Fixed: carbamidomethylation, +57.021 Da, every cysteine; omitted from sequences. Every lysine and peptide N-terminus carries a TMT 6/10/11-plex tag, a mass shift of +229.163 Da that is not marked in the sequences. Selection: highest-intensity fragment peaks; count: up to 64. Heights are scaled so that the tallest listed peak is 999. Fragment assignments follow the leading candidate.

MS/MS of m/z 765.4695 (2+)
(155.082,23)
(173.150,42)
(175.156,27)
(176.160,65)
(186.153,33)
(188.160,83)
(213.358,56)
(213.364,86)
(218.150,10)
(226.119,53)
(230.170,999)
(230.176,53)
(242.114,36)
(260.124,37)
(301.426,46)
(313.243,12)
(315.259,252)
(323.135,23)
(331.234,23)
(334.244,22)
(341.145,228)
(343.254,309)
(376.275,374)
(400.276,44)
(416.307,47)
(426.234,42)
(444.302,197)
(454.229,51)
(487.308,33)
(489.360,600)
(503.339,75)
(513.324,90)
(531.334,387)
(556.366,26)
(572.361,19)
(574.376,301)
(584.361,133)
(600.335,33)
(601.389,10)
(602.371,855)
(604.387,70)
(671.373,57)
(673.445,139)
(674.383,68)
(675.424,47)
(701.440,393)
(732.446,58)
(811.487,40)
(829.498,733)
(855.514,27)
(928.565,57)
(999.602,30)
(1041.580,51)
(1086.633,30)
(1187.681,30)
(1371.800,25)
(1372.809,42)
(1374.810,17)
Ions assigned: intact tag 230.170; b4+ 602.371; y6+ 829.498; y2+ 489.360; b5+ 701.440; b3+ 531.334; y1+ 376.275; b1+ 343.254; a4+ 574.376; a1+ 315.259; internal PGAD 341.145; b2+ 444.302; a5+ 673.445; b4-H2O+ 584.361; b3-H2O+ 513.324; a3+ 503.339; y3+ 604.387; y5+ 732.446; y7+ 928.565; internal PGA 226.119; internal PGADI 454.229; b9+ 1041.580; y4+ 675.424; a2+ 416.307; y6-H2O+ 811.487; internal TSA 260.124; internal TSA-H2O 242.114; y8+ 999.602; y9+ 1086.633; y10+ 1187.681; b7+ 855.514; internal PG 155.082
Ranking:
#1 LTSAVPGADIK 99%
Mods: only the fixed ones | Precursor mass error: +0.9 ppm | Share of listed intensity explained: 87% | Cleavages seen: 10 of 10 | From protein: IQ motif and SEC7 domain-containing protein 1 (Iqsec1, Q8R0S2) | Organism: Mus musculus | Residues the ladder does not order: none

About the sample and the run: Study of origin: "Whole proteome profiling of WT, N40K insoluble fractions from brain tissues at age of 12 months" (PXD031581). Sample organism: Mus musculus. Recorded for this sample: run type: fraction series; material: hippocampus; time: 12 months of age; extract: RIPA-insoluble fraction (8 M urea, 2% SDS); tmt mix: wild type and N40K transgenic; fraction: 15. The digestion used trypsin. Spectra were recorded on Q Exactive HF using HCD fragmentation.